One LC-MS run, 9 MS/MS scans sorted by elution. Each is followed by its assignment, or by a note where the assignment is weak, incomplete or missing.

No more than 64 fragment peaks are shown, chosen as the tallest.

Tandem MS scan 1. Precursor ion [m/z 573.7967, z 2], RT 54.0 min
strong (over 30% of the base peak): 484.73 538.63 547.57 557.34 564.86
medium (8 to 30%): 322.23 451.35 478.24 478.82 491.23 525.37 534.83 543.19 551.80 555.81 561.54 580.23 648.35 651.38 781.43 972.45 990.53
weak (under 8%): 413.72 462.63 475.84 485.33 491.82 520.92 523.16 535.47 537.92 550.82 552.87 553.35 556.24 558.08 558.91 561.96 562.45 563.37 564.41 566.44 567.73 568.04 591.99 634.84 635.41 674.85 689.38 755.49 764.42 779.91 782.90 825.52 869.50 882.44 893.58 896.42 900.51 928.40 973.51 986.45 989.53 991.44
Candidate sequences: no reliable match

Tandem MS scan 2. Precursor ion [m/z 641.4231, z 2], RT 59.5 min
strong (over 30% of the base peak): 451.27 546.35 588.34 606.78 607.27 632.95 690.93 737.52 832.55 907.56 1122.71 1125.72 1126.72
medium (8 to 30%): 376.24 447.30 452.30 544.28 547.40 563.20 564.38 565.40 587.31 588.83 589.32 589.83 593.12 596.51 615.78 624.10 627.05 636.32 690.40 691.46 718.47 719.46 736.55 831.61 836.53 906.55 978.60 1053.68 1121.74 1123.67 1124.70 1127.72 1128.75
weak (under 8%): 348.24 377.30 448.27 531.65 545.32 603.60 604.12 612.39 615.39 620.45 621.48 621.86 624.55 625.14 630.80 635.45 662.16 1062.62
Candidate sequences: {"[+304.2071]-AAVTAIK[+304.2071]": 0.85}
Matched peaks:
| m/z | ion |
|---|---|
| 451.27 | y1+ |
| 564.38 | y2+ |
| 635.45 | y3+ |
| 736.55 | y4+ |
| 906.55 | y6+ |
| 376.24 | b1+ |
| 447.30 | b2+ |
| 546.35 | b3+ |
| 718.47 | b5+ |
| 831.61 | b6+ |
| 719.46 | y4-NH3+ |
| 348.24 | a1+ |
| 690.40 | a5+ |
| 377.30 | b1+ isotope |
| 448.27 | b2+ isotope |
| 452.30 | y1+ isotope |

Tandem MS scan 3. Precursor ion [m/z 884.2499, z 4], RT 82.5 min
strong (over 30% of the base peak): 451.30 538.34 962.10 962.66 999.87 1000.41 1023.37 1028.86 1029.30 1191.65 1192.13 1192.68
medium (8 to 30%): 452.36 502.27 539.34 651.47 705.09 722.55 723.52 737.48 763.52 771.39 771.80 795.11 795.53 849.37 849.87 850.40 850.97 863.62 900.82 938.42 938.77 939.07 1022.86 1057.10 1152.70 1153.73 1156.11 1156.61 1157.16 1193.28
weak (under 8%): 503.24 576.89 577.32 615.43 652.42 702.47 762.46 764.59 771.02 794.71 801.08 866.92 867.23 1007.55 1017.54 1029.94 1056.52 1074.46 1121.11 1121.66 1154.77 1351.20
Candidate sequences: {"[+304.2071]-TSGGGK[+304.2071]DFQLVGEQVQAAPYGIAISK[+304.2071]": 0.90}
Matched peaks:
| m/z | ion |
|---|---|
| 451.30 | y1+ |
| 538.34 | y2+ |
| 651.47 | y3+ |
| 722.55 | y4+ |
| 1152.70 | y8+ |
| 576.89 | y8++ |
| 1007.55 | b14++ |
| 1056.52 | b15++ |
| 1121.11 | b16++ |
| 1156.61 | b17++ |
| 1192.13 | b18++ |
| 452.36 | y1+ isotope |
| 539.34 | y2+ isotope |
| 652.42 | y3+ isotope |
| 723.52 | y4+ isotope |
| 1153.73 | y8+ isotope |

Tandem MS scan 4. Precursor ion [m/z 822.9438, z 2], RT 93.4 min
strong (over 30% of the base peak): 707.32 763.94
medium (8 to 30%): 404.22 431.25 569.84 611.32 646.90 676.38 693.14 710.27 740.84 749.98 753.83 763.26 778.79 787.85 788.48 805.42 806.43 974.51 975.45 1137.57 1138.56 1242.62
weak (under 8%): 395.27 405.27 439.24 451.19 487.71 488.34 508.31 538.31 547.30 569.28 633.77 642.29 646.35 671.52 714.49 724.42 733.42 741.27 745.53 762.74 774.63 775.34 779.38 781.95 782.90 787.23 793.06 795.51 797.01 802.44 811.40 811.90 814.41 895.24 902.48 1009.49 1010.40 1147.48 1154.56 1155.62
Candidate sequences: unknown

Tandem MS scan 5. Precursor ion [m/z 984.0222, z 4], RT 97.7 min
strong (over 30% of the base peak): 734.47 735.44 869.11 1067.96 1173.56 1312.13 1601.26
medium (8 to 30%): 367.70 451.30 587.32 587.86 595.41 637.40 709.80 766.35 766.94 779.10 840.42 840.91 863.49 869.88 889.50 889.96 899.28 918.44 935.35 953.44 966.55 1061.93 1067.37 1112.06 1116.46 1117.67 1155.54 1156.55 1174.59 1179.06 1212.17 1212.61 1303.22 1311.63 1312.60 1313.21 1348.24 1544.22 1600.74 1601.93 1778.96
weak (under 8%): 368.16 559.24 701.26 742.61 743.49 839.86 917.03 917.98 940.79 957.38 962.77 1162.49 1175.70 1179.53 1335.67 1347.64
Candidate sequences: {"[+304.2071]-LEVSEIEGPPLTVTHEDGTLTVAYDDLPWK[+304.2071]": 0.90}
Matched peaks:
| m/z | ion |
|---|---|
| 451.30 | y1+ |
| 637.40 | y2+ |
| 734.47 | y3+ |
| 368.16 | y3++ |
| 962.77 | y5+ |
| 1311.63 | y8+ |
| 863.49 | y12++ |
| 1601.26 | y26++ |
| 1067.96 | y26+++ |
| 1155.54 | b19++ |
| 1312.13 | b22++ |
| 1347.64 | b23++ |
| 1544.22 | b26++ |
| 1173.56 | y18-H2O++ |
| 957.38 | b6-H2O+ |
| 735.44 | y3+ isotope |

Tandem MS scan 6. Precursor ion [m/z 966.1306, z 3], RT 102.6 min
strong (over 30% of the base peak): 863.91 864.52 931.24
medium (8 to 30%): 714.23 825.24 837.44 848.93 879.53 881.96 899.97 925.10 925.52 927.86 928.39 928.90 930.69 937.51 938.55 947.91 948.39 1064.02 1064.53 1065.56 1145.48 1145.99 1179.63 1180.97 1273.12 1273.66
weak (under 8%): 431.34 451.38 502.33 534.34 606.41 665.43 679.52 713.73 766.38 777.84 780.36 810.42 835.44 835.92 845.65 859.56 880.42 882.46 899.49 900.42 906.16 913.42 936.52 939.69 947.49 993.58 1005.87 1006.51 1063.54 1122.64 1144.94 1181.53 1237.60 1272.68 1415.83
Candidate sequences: not identified

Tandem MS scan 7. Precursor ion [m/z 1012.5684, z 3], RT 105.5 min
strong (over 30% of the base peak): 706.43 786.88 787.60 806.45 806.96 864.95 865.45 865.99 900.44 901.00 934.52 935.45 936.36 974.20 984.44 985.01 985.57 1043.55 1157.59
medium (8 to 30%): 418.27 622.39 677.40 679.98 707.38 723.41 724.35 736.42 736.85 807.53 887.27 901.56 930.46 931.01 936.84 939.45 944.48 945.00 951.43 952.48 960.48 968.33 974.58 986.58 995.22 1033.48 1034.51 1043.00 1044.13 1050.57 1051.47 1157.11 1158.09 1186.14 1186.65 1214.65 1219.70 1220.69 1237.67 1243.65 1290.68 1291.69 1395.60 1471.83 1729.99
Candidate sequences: unassigned

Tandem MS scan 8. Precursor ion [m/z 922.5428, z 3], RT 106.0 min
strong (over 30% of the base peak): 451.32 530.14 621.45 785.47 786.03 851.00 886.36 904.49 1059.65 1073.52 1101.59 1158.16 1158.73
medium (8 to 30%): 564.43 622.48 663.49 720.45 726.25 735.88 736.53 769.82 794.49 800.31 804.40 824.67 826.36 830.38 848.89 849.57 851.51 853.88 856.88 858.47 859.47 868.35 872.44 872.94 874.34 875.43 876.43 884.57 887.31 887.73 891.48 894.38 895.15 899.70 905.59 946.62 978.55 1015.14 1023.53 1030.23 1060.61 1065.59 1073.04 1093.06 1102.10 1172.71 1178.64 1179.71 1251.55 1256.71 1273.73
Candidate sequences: not identified

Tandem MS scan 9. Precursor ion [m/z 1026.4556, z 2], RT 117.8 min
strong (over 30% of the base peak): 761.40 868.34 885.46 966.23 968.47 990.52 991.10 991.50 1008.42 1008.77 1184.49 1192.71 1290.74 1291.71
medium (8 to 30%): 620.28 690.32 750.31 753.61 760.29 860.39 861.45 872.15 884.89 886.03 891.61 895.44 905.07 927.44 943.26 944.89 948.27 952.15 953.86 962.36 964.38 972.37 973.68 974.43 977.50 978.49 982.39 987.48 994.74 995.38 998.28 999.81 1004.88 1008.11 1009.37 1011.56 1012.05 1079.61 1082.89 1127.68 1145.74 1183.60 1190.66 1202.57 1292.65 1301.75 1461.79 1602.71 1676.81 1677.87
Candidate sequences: no confident match

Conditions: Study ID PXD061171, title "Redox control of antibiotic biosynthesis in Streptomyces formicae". The biological source of the sample is Streptomyces formicae. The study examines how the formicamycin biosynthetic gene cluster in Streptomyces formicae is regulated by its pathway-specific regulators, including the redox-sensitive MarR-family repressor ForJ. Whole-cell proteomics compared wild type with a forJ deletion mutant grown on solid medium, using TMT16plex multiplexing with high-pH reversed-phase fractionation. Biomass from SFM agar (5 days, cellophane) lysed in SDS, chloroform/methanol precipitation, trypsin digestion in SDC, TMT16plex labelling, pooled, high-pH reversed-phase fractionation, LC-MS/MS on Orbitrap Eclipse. Conditions of this sample: material: whole-cell biomass; medium: SFM agar; time: 5 days growth. Enzyme used for proteolysis: trypsin. Instrument: Orbitrap Eclipse (fragmentation by CID). Fragment masses are of low resolution, good to about 0.5 m/z.